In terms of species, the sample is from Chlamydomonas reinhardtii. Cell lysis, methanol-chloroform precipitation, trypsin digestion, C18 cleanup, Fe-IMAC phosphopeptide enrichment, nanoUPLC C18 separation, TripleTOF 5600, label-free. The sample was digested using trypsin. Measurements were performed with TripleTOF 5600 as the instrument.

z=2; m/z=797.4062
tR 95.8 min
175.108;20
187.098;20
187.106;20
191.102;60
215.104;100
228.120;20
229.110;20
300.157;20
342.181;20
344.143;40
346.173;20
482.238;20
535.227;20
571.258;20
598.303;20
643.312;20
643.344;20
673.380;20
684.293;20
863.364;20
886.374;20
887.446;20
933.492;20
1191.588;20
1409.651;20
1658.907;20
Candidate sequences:
1. DVEWLNEYQLLTA, 70%
Observed mass: 1592.798 Da
Fragment assignments: 191.10 y2, 215.10 b2, 344.14 b3, 643.31 b5, 187.11 a2